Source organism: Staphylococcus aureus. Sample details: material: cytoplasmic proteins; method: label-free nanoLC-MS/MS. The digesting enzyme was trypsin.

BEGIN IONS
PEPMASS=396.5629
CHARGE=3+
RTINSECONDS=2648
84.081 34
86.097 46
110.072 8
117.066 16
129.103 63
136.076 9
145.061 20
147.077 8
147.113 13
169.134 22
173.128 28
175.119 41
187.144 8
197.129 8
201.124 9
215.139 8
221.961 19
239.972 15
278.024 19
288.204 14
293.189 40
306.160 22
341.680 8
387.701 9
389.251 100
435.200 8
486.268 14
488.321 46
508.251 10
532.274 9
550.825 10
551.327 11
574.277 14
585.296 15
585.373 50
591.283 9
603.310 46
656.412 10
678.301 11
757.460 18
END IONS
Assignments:
mz,ion
175.119,y1
288.204,y2
389.251,y3
488.321,y4
585.373,y5
293.189,y5++
656.412,y6
757.460,y7
550.825,y11++
145.061,b2
532.274,b6
603.310,b7
585.296,b7-H2O
341.680,b8-H2O++
117.066,a2
169.134,internal-PV-CO
173.128,internal-VT-CO
187.144,internal-TI-CO
197.129,internal-PV
201.124,internal-VT
215.139,internal-TI
84.081,immonium K-NH3
86.097,immonium L/I
551.327,y11++ iso1
Ranked matches:
1) SGGTKTAPVTIR (99%)
Modifications: none | Formula: C50H90N16O17 | Explained intensity: 71% | Bond coverage: 9 of 11 | Precursor neutral mass: 1186.667 Da